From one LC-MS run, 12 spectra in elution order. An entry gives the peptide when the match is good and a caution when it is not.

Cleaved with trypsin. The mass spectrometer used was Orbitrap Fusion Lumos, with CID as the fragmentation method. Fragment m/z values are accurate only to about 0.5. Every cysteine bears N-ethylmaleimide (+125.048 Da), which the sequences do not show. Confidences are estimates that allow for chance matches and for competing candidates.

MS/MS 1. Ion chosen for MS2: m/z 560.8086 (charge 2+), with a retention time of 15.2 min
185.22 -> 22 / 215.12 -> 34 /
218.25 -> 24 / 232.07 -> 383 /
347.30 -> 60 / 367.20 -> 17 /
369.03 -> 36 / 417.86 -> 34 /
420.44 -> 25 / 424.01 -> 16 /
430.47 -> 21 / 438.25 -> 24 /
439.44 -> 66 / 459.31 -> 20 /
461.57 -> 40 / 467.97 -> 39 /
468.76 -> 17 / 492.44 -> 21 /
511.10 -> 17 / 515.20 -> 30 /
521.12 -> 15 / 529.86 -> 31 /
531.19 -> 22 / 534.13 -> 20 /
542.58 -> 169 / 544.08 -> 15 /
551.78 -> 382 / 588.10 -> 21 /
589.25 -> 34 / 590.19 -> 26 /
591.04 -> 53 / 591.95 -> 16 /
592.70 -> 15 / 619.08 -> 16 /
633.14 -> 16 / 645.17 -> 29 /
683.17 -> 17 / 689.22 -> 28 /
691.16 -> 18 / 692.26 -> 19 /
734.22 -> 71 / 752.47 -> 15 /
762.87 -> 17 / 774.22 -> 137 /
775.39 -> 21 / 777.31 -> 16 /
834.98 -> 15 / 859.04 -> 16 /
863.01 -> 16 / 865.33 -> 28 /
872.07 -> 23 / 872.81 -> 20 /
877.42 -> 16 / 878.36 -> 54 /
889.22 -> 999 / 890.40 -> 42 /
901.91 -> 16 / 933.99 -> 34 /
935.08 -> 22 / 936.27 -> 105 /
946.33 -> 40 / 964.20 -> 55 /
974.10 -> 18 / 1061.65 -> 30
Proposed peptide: RVLYIEDGR
Confidence: very strong
PTMs: none; Calculated mass: 1119.6037 Da; Share of listed intensity explained: 58%; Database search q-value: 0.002; Neutral mass: 1119.603 Da
Fragment ions: {"y(2)": 232.07, "b(3)": 369.03, "b(4)-NH3": 515.20, "precursor-H2O++": 551.78, "b(5)": 645.17, "y(6)-H2O": 734.22, "b(6)": 774.22, "b(6) isotope": 775.39, "y(7)": 865.33, "b(7)": 889.22, "b(7) isotope": 890.40}

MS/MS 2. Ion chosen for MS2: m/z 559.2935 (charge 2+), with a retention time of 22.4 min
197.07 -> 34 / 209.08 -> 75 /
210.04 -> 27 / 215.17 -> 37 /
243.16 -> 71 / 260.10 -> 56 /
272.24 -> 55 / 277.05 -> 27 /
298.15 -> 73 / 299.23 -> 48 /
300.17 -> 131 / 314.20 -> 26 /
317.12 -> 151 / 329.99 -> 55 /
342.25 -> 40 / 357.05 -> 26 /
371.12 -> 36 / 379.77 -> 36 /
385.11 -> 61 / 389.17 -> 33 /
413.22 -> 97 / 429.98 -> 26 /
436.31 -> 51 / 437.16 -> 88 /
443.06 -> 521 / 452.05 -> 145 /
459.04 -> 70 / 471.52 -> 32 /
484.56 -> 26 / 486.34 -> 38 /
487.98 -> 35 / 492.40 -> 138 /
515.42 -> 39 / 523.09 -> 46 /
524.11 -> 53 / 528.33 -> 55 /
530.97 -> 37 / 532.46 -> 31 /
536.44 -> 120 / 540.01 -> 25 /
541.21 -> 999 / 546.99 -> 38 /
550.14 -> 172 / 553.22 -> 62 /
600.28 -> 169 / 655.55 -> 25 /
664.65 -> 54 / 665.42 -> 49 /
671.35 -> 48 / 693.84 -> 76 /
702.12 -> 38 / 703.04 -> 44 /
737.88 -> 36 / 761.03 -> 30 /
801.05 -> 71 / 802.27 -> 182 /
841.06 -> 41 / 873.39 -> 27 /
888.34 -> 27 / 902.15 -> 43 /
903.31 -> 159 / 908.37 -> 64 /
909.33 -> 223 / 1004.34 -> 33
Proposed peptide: not identified
Neutral mass: 1116.572 Da

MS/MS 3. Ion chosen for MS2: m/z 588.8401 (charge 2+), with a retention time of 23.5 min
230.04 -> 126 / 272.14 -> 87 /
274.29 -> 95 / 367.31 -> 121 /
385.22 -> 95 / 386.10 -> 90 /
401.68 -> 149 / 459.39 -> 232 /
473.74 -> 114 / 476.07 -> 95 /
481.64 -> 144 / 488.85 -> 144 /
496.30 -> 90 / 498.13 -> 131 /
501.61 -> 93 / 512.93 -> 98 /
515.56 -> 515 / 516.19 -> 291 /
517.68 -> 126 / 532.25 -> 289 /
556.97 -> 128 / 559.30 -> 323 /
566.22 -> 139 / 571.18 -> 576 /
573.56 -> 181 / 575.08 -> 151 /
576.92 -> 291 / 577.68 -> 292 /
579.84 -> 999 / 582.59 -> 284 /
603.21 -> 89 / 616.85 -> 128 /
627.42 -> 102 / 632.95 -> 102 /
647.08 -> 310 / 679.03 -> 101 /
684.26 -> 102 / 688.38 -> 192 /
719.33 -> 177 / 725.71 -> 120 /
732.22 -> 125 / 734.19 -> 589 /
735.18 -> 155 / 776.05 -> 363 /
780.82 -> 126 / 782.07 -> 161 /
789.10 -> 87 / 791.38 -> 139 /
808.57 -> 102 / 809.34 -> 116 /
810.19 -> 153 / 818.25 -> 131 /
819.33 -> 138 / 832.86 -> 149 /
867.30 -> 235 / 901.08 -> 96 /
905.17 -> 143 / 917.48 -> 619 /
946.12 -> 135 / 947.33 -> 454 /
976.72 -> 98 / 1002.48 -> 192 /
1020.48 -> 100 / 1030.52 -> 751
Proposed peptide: RVIEFSGQLK
Confidence: strong
PTMs: none; Calculated mass: 1175.6663 Da; Share of listed intensity explained: 25%; Neutral mass: 1175.666 Da
Fragment ions: {"b(4)": 498.13, "y(5)": 532.25, "precursor-H2O++": 579.84, "b(5)-H2O": 627.42, "b(6)": 732.22, "y(7)-NH3": 791.38, "y(7)": 808.57, "b(8)": 917.48, "y(9)": 1020.48, "b(9)": 1030.52}

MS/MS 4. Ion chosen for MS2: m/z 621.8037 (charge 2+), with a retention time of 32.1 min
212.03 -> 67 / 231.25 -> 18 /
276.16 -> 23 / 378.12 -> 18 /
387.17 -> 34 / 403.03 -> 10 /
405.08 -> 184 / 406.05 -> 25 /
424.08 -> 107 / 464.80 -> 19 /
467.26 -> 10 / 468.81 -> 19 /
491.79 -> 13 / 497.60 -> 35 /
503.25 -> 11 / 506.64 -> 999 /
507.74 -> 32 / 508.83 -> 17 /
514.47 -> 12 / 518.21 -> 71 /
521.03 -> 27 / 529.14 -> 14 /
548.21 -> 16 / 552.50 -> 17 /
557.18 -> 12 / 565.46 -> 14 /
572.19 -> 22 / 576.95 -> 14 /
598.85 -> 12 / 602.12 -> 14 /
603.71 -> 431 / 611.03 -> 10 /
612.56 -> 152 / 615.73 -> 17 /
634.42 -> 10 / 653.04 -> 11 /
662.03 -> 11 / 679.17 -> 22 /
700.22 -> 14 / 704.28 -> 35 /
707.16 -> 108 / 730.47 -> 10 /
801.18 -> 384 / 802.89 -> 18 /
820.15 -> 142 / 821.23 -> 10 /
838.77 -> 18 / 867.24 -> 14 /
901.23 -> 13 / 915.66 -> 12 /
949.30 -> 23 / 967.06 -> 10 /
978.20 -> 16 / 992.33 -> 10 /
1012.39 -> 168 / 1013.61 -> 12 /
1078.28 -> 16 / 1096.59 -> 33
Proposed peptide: ETPNPWIEEK
Confidence: very strong
PTMs: none; Calculated mass: 1241.5928 Da; Share of listed intensity explained: 66%; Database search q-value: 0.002; Neutral mass: 1241.593 Da
Fragment ions: {"y(2)": 276.16, "y(3)-H2O": 387.17, "y(3)": 405.08, "y(3) isotope": 406.05, "b(4)-H2O": 424.08, "y(8)-H2O++": 497.60, "y(8)++": 506.64, "y(4)": 518.21, "b(5)-H2O": 521.03, "precursor-H2O++": 612.56, "y(5)": 704.28, "b(6)-H2O": 707.16, "y(6)": 801.18, "b(8)-H2O": 949.30, "y(8)": 1012.39}

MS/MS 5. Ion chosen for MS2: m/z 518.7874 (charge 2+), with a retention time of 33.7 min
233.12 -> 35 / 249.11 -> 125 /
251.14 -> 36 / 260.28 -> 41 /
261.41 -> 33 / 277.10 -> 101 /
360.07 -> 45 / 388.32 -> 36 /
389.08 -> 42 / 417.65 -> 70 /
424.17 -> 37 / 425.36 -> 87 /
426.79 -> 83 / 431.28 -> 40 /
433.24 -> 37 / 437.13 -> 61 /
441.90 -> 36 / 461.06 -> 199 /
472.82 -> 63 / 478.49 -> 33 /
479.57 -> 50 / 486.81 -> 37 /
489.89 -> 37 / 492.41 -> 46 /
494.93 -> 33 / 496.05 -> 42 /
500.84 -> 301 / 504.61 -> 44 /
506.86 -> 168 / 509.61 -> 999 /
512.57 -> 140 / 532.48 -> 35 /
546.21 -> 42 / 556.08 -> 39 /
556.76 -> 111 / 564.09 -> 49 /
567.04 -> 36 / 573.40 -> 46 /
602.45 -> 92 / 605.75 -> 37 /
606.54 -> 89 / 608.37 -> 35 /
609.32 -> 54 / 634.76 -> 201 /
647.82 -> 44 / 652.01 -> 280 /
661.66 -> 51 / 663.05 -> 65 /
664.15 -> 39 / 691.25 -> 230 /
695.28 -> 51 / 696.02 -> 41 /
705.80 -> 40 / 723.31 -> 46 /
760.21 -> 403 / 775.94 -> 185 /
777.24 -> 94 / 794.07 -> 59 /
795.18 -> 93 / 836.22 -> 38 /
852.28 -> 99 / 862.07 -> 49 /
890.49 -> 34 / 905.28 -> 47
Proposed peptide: no confident match
Neutral mass: 1035.560 Da

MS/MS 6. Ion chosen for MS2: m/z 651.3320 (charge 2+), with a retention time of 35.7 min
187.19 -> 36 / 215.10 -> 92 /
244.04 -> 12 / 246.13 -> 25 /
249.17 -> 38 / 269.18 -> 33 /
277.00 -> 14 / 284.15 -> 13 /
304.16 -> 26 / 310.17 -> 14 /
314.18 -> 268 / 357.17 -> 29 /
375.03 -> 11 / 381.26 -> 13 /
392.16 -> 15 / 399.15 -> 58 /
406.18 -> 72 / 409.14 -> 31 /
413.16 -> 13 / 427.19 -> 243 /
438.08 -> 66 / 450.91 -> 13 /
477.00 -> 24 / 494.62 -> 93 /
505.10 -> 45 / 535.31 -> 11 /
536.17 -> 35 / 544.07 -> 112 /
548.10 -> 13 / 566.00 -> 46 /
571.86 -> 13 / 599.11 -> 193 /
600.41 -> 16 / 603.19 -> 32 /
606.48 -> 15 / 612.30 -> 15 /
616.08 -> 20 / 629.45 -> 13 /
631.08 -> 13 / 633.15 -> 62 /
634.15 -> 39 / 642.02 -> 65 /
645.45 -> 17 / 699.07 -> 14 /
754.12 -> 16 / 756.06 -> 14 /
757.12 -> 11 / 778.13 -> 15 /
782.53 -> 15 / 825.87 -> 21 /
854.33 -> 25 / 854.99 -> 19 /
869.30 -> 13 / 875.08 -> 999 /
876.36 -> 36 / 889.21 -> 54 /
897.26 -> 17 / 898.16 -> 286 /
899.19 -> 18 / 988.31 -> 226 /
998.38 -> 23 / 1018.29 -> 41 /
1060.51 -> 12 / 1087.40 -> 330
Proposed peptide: TIVLPETEDER
Confidence: strong
PTMs: none; Calculated mass: 1300.6511 Da; Share of listed intensity explained: 62%; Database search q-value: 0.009; Neutral mass: 1300.649 Da
Fragment ions: {"a(2)": 187.19, "b(2)": 215.10, "y(2)": 304.16, "b(3)": 314.18, "a(4)": 399.15, "b(4)-H2O": 409.14, "b(4)": 427.19, "y(7)++": 438.08, "y(8)++": 494.62, "y(9)++": 544.07, "y(7)": 875.08, "y(8)": 988.31, "b(9)": 998.38, "y(9)": 1087.40}

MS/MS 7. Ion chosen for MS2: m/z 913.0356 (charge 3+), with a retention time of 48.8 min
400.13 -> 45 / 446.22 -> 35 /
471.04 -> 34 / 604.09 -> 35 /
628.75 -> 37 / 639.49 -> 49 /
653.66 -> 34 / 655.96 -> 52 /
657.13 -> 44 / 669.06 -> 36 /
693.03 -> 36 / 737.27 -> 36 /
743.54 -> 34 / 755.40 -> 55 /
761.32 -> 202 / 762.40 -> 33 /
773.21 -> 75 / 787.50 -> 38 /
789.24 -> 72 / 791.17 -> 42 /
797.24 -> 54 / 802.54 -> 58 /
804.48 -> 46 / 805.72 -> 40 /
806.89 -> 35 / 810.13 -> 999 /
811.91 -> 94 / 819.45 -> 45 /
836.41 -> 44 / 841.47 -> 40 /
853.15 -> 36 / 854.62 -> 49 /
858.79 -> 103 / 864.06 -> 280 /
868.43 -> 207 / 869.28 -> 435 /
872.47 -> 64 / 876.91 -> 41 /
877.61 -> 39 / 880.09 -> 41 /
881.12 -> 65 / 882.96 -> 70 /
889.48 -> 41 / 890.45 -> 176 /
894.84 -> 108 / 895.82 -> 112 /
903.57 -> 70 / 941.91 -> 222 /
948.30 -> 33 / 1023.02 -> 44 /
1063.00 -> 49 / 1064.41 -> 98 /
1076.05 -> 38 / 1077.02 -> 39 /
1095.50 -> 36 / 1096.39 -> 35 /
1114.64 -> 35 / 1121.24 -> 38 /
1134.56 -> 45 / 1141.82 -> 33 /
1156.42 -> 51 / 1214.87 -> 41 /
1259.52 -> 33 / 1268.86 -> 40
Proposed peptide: none found
Neutral mass: 2736.085 Da

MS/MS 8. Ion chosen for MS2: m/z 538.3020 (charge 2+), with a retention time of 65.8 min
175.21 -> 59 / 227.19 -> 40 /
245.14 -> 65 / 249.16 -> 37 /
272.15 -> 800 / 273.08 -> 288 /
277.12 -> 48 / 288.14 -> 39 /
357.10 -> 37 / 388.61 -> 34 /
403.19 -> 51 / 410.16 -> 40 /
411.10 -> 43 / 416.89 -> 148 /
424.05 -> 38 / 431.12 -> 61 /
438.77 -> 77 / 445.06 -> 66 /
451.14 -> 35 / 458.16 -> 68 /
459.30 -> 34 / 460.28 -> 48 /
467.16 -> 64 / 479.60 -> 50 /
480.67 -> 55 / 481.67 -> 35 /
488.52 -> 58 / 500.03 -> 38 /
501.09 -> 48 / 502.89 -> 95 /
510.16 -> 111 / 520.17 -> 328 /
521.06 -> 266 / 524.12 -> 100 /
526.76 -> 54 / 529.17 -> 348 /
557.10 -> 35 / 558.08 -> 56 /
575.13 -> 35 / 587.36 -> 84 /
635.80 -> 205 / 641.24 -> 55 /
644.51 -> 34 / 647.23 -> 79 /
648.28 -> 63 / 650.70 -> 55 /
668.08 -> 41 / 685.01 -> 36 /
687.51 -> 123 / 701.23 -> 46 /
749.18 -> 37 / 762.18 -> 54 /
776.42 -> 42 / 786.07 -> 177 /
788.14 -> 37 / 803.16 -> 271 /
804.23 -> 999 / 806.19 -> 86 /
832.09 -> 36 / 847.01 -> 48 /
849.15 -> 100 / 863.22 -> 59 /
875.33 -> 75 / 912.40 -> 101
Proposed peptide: no peptide assigned
Neutral mass: 1074.589 Da

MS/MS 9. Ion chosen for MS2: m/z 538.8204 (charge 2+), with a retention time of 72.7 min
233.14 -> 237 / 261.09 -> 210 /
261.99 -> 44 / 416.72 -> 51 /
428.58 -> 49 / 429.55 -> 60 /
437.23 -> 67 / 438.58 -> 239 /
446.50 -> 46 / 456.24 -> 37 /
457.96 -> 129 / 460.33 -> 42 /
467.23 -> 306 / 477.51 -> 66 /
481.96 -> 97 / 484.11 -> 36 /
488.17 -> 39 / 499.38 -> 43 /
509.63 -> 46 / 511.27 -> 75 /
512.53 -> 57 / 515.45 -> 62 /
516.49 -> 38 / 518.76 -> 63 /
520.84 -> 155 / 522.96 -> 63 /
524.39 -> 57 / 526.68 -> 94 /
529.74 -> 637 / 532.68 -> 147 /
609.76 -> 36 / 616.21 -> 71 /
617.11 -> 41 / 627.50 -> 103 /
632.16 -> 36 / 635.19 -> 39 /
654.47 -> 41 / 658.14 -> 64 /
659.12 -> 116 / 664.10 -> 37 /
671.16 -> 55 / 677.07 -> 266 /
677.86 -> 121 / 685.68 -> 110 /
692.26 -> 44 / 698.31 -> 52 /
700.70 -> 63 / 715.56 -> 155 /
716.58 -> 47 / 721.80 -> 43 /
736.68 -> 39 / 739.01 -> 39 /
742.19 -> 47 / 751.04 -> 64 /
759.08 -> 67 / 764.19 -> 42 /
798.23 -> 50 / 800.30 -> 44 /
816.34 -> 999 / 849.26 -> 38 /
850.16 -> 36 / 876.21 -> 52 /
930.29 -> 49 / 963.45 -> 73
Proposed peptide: ILEFIVTGGK
Confidence: weak
Neutral mass: 1075.626 Da
Fragment ions: {"y(3)": 261.09, "precursor-H2O++": 529.74, "b(5)": 616.21, "b(6)": 715.56, "b(6) isotope": 716.58, "b(7)": 816.34, "y(9)": 963.45}

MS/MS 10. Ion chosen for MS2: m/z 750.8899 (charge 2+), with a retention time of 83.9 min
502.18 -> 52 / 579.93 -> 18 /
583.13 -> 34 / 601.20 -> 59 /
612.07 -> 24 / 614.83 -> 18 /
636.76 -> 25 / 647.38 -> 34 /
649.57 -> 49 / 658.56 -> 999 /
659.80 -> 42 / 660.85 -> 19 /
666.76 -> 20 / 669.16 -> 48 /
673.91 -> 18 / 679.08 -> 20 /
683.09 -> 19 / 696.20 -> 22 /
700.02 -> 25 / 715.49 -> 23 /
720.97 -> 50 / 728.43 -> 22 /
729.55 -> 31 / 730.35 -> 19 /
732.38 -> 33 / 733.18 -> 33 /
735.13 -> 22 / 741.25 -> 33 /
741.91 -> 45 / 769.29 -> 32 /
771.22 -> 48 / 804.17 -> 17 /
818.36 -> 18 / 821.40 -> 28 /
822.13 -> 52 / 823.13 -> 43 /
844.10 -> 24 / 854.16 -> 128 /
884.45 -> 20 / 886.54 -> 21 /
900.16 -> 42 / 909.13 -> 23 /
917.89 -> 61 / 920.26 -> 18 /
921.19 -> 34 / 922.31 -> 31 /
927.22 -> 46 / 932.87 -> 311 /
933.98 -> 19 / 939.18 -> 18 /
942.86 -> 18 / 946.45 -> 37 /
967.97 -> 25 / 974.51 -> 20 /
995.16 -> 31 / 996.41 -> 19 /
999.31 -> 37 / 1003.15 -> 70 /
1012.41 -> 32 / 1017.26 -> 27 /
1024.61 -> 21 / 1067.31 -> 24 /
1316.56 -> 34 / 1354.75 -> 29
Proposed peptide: ALPSDMDGIVNQLK
Confidence: strong
PTMs: none; Calculated mass: 1499.7654 Da; Share of listed intensity explained: 36%; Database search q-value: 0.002; Neutral mass: 1499.765 Da
Fragment ions: {"y(4)": 502.18, "y(5)": 601.20, "y(12)++": 658.56, "b(10)": 999.31, "y(12)": 1316.56}

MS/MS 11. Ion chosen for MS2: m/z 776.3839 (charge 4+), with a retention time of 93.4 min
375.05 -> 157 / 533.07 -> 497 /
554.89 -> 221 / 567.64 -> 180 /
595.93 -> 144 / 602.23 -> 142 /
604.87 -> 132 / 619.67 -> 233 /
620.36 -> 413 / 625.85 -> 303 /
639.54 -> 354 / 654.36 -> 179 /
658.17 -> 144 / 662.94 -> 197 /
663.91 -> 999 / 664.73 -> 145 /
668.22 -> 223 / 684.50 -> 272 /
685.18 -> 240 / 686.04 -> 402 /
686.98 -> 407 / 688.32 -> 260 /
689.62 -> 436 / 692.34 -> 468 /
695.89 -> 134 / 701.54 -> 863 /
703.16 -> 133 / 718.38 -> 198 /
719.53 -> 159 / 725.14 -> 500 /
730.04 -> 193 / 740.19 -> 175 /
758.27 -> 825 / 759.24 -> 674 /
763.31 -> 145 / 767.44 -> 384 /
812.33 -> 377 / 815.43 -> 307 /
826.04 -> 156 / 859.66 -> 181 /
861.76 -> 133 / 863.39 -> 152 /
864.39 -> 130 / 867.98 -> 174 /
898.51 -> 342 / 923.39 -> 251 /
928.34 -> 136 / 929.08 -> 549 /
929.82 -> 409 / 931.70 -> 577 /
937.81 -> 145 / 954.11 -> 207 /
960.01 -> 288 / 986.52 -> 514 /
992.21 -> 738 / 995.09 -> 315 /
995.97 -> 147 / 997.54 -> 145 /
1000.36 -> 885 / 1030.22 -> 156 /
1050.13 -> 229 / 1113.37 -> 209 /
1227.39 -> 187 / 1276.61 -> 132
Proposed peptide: KPDYLIIQHMEPDHSANIANFMQVYK
Confidence: very strong
PTMs: none; Calculated mass: 3101.5103 Da; Share of listed intensity explained: 19%; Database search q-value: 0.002; Neutral mass: 3101.506 Da
Fragment ions: {"b(9)++": 554.89, "b(10)++": 620.36, "y(5)": 668.22, "y(6)": 815.43, "b(14)++": 859.66, "y(15)++": 867.98, "y(24)+++": 960.01, "y(25)+++": 992.21, "y(8)": 1000.36, "y(9)": 1113.37, "y(10)": 1227.39}

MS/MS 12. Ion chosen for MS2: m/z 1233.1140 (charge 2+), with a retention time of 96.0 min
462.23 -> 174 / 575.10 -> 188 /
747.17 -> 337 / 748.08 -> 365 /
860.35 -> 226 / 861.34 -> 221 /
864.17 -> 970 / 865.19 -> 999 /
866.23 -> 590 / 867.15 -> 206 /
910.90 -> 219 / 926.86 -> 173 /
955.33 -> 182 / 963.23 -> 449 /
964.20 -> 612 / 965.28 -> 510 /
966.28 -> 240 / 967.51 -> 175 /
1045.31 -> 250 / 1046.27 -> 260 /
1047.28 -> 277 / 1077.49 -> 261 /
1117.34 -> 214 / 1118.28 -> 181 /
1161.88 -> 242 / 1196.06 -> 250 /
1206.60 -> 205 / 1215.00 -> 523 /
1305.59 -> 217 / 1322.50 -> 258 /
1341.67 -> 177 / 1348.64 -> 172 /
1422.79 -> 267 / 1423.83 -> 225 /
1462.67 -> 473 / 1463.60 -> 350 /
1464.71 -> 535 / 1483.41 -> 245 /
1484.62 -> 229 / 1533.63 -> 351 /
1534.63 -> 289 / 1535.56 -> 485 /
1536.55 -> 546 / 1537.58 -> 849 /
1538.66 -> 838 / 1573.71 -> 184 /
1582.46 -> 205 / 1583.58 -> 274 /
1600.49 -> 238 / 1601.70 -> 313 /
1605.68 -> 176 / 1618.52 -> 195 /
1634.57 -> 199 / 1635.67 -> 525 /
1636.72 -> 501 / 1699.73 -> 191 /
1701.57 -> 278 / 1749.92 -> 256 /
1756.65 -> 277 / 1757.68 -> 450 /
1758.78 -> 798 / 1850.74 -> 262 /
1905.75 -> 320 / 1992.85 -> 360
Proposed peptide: no confident match
Neutral mass: 2464.213 Da